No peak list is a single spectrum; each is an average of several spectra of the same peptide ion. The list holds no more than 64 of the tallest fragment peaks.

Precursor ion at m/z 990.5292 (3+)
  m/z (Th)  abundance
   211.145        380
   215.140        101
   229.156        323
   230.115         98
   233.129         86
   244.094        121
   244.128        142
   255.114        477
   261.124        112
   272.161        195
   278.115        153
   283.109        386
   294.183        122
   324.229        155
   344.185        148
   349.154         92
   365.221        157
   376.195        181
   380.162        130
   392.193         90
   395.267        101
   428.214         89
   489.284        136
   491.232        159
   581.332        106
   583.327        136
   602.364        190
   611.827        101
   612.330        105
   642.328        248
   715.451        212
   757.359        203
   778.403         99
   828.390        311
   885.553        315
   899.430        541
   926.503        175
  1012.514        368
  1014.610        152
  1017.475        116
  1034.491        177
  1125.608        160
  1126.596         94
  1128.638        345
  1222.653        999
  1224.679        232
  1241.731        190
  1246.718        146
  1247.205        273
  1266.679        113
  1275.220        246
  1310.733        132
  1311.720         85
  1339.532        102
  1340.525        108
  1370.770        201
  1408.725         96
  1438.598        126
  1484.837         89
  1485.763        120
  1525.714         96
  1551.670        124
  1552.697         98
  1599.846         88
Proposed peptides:
1) GYGAAGPIIDR[+0.9840]DWLIELNEGLILLSGGR 85%
Theoretical neutral mass: 2968.5658 Da
Matched intensity: 27%
Bonds covered: 12 of 27
Protein: DNA polymerase III subunit alpha (dnaE, P10443)
Organism: Escherichia coli
Order not fixed by the main ion series: G1-G3, A5-G6, P7-I15, G20-L21, S25-R28
Marked peaks: 1128.638 (y11); 885.553 (y9); 1247.205 (y22++); 1224.679 (y12-NH3); 715.451 (y7); 1370.770 (y13); 1241.731 (y12); 602.364 (y6); 376.195 (y4); 1034.491 (b19-NH3++); 324.229 (internal PII); 278.115 (b3); 1014.610 (y10); 489.284 (y5); 1266.679 (y23-H2O++); 349.154 (b4); 1599.846 (b15)

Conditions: Sample origin: Escherichia coli. Ion dissociation was performed by HCD.